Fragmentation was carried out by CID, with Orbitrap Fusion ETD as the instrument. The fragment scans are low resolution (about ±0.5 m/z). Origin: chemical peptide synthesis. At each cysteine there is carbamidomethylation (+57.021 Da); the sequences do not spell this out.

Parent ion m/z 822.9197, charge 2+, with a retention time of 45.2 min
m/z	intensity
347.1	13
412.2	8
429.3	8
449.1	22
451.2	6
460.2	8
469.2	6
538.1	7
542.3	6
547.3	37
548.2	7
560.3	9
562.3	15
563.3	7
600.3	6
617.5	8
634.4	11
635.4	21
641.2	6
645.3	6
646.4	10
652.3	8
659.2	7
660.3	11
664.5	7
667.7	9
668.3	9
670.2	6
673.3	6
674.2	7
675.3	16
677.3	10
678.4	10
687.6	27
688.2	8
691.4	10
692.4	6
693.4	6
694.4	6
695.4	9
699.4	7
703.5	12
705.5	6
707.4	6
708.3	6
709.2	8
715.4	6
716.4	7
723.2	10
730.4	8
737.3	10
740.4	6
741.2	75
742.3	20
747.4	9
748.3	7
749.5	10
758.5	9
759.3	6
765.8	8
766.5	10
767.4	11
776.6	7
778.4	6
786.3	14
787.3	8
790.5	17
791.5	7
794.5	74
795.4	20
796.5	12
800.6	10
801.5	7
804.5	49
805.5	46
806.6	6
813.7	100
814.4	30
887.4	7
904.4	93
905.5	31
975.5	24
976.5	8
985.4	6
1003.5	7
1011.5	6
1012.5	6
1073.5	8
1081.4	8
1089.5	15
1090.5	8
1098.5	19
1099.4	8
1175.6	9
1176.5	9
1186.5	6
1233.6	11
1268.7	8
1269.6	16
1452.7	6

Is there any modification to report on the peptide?
Yes, specifically cyclisation to pyroglutamate on the N-terminus.

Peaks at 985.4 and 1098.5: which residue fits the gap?
Taking the difference yields 113.1, in agreement with leucine or isoleucine (L/I), residue mass 113.1.

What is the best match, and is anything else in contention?
(-17.03)-QQATGSNAPFLSLTAR [0.99]

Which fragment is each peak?
m/z 813.7: prec-18^2
m/z 904.4: y8
m/z 741.2: b8
m/z 547.3: y5
m/z 905.5: y8 iso1
m/z 975.5: y9
m/z 742.3: b8 iso1
m/z 1098.5: b11
m/z 1089.5: y10
m/z 347.1: y3
m/z 703.5: y14^2
m/z 1233.6: y12
m/z 660.3: y6
m/z 767.4: y15^2
m/z 723.2: b8-18
m/z 1176.5: y11
m/z 1090.5: y10 iso1
m/z 976.5: y9 iso1
m/z 652.3: b7-18
m/z 460.2: y4
m/z 1099.4: b11 iso1
m/z 412.2: b4
m/z 1081.4: b11-17
m/z 548.2: y5 iso1
m/z 887.4: y8-17
m/z 538.1: b6-18
m/z 985.4: b10
m/z 451.2: b5-18
m/z 670.2: b7
m/z 469.2: b5
m/z 1452.7: b15-18